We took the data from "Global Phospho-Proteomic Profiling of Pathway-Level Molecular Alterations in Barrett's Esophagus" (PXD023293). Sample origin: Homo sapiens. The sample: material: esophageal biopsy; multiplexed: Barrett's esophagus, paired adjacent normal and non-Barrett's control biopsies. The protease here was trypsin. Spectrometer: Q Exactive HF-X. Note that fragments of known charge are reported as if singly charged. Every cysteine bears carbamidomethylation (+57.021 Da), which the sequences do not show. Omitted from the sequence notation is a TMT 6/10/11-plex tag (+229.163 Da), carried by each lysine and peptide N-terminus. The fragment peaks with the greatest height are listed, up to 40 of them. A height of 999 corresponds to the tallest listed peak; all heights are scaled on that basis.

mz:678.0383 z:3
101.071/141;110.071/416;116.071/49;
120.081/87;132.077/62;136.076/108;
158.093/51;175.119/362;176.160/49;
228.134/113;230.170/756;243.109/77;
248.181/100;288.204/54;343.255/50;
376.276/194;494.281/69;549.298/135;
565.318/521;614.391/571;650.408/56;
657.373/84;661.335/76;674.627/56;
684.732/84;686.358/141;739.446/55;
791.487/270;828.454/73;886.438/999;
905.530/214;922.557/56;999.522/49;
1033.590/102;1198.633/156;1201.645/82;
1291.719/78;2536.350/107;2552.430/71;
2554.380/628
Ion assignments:
y1+ +R	175.119
y2+ +I	288.204
y5+ +SSS	549.298
y6+ +H	686.358
y8+ +P[Oxidation]S	886.438
y9+ +I	999.522
b2+ +YT	494.281
b3+ +A	565.318
b5+ +IL	791.487
b6+ +N	905.530
b7+ +Q	1033.590
y1-NH3+	158.093
int LN	228.134
int NQ	243.109
immonium Q	101.071
immonium H	110.071
immonium Y	136.076
intact tag	230.170
Best candidate: YTAILNQIP[Oxidation]SHSSSIR (75%); none of these (25%)
Precursor neutral mass: 2031.093 Da